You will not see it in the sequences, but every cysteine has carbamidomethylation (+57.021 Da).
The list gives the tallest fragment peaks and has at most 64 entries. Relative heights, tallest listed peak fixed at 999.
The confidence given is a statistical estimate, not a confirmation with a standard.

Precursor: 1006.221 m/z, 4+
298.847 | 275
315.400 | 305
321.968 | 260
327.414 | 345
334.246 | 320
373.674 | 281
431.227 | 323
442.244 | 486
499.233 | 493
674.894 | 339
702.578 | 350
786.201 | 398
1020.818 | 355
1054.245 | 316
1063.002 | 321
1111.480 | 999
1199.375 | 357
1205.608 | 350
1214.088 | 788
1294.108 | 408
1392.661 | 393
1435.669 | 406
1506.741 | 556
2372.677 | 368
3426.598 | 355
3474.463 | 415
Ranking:
#1 CPGALPEGQNSPQVCPYGLYAEQLSGSAFTCPRPANK - 0.60
#2 something unlisted - 0.40
Measured neutral mass: 4020.855 Da
Labelled peaks: 431.227 -> internal-PYGL | 499.233 -> b5 | 1111.480 -> b11 | 1214.088 -> y22(2+) | 1294.108 -> y23(2+) | 1392.661 -> y13 | 1435.669 -> b14 | 3426.598 -> y31

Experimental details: The specimen is from Sparus aurata. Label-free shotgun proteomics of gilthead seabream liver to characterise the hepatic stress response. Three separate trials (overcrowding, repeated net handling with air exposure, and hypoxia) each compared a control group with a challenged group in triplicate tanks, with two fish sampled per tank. Protease: trypsin. Instrument used: Q Exactive.